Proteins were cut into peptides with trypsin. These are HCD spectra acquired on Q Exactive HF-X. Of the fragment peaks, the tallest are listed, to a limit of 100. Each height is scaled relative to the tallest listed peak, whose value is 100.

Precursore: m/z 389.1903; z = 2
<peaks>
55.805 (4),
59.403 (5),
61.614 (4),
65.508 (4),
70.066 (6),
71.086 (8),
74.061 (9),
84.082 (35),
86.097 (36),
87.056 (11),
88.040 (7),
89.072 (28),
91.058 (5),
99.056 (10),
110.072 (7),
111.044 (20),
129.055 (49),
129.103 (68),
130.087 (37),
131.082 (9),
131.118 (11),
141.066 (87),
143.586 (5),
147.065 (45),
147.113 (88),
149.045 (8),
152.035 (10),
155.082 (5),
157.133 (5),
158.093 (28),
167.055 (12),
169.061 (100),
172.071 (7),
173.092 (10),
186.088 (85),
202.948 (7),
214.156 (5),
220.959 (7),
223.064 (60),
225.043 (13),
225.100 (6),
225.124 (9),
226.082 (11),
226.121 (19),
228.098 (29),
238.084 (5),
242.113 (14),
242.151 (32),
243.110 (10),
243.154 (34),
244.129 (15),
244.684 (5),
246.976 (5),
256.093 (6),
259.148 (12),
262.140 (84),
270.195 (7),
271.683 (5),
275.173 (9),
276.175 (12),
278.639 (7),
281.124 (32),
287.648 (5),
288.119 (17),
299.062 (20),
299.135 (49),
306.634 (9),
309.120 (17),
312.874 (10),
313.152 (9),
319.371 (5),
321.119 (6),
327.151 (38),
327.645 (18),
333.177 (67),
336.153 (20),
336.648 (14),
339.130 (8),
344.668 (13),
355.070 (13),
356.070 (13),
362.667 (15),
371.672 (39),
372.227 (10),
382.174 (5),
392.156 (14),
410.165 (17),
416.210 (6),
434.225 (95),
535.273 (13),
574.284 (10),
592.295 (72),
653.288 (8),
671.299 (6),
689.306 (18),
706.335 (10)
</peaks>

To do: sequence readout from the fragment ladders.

The neutral mass is 776.366 Da for the 2+ precursor at m/z 389.1903.

y series, C-terminal end first, starting from the mass of water plus a proton (19.018):
y1 147.113: +128.095 = K
y2 262.140: +115.027 = D
y3 333.177: +71.037 = A
y4 434.225: +101.048 = T
y5 535.273: +101.048 = T
y6 592.295: +57.022 = G
y7 706.335: +114.040 = N
Delta mass, final y ion to intact peptide (MH+): 71.04 = A

In the b series, reading runs from the N-terminus and begins at a proton (1.007):
b2 186.088: +185.081 = possibly A + N, or G + Q (order not shown)
b3 243.110: +57.022 = G

The spectrum matches ANGTTADK, whose calculated mass is 776.366 Da.

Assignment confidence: very high
Peak labels: 169.06 = b2-NH3; 434.23 = y4; 147.11 = y1; 186.09 = b2; 262.14 = y2; 592.30 = y6; 129.10 = y1-H2O; 333.18 = y3; 130.09 = y1-NH3; 84.08 = imm. K-NH3; 158.09 = a2; 689.31 = y7-NH3; 288.12 = internal TAD; 244.13 = y2-H2O; 344.67 = y7-H2O++; 535.27 = y5; 87.06 = imm. N; 226.08 = b3-NH3; 574.28 = y6-H2O; 243.11 = b3; 706.34 = y7; 74.06 = imm. T; 88.04 = imm. D; 416.21 = y4-H2O; 225.10 = b3-H2O; 287.65 = y6-H2O++